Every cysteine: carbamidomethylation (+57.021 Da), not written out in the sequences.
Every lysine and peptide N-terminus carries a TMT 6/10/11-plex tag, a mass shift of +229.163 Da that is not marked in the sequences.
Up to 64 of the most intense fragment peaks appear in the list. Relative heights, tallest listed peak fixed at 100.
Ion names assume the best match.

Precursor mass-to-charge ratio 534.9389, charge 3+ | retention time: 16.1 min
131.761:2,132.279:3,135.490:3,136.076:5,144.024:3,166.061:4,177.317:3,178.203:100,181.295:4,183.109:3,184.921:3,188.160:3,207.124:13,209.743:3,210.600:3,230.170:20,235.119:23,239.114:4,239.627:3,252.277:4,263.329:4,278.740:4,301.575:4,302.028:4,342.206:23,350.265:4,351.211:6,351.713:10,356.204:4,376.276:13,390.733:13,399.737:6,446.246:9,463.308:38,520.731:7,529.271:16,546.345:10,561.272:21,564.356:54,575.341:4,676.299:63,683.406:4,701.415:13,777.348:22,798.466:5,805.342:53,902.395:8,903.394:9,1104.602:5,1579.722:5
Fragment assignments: 376.276 = y1; 463.308 = y2; 564.356 = y3; 701.415 = y4; 351.211 = y4^2+; 798.466 = y5; 399.737 = y5^2+; 446.246 = b2; 561.272 = b3; 676.299 = b4; 805.342 = b5; 902.395 = b6; 546.345 = y3-H2O; 683.406 = y4-H2O; 342.206 = y4-H2O^2+; 390.733 = y5-H2O^2+; 777.348 = a5; 207.124 = int. PH-CO; 235.119 = int. PH; 239.114 = int. HT; 230.170 = cleaved tag
Hits:
1) TDDDEPHTSK - 99%
PTMs: only the fixed ones; Molecular formula: C61[13C]8H109N15[15N]2O26; Calculated mass: 1601.7939 Da; Bonds covered: 8 of 9; Protein match: Inositol hexakisphosphate and diphosphoinositol-pentakisphosphate kinase 2 (Ppip5k2, Q6ZQB6); Observed mass: 1601.795 Da; Order not shown by the fragments: T1-D2

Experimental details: The sample under study is from Mus musculus. The digest was prepared with trypsin. Acquired on Orbitrap Fusion Lumos with HCD.